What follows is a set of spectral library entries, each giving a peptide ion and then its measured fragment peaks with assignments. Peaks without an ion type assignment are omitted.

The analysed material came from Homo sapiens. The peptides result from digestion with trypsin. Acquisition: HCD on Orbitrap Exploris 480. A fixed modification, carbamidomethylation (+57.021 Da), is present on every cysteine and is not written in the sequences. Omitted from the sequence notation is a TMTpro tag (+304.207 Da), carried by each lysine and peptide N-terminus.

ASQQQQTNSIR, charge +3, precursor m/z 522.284
112.087  12 "immonium R-17";
158.092  22 "y1-17";
175.119  100 "y1";
198.087  10 "internal-SQ-18";
216.098  10 "internal-SQ";
271.176  14 "y2-17";
288.203  99 "y2";
305.214  36 "cleaved tag";
348.256  26 "a1";
375.234  13 "y3";
376.251  67 "b1";
445.273  25 "b2-18";
463.283  49 "b2";
489.278  16 "y4";
590.326  43 "y5";
591.342  30 "b3";
718.385  31 "y6";
829.415  12 "y7-17";
846.445  13 "y7"
Reliability: 0.99

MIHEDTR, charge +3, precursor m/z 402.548
110.071  100 "immonium H";
112.087  7 "immonium R-17";
158.092  15 "y1-17";
175.119  36 "y1";
276.167  70 "y2";
305.215  19 "cleaved tag";
329.151  7 "y5^2";
391.194  7 "y3";
408.260  15 "a1";
436.255  50 "b1";
520.236  11 "y4";
521.345  6 "a2";
549.339  18 "b2";
657.295  12 "y5";
770.380  6 "y6"
Reliability: 0.99

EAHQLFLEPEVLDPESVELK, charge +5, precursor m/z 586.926
110.071  16 "immonium H";
120.081  48 "immonium F";
199.108  22 "internal-EP-28";
227.103  53 "internal-EP";
296.124  24 "internal-PES-18";
305.215  14 "cleaved tag";
314.135  20 "internal-PES";
321.680  9 "b3^2";
326.171  15 "internal-PEV";
385.710  81 "b4^2";
442.252  66 "b5^2";
451.320  100 "y1";
515.786  64 "b6^2";
554.282  17 "internal-PEVLD";
564.404  41 "y2";
572.328  28 "b7^2";
636.849  54 "b8^2";
642.353  20 "b3";
693.447  25 "y3";
749.897  16 "b10^2";
770.413  10 "b4";
883.496  11 "b5";
1030.563  9 "b6";
1272.693  13 "b8"
Reliability: 0.99

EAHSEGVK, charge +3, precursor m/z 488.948
110.071  100 "immonium H";
305.215  28 "cleaved tag";
321.680  10 "b3^2";
365.196  8 "b4^2";
434.257  25 "b1";
451.320  34 "y1";
505.294  35 "b2";
607.409  11 "y3"
Reliability: 0.99

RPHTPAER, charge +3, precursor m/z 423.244
110.071  55 "immonium H";
112.087  29 "immonium R-17";
158.092  20 "y1-17";
175.119  100 "y1";
305.214  15 "cleaved tag";
339.704  8 "b3-17^2";
404.209  7 "y7^2";
455.224  9 "y4-17";
472.251  39 "y4";
482.787  7 "b6^2";
573.299  16 "y5";
807.411  54 "y7"
Reliability: 0.99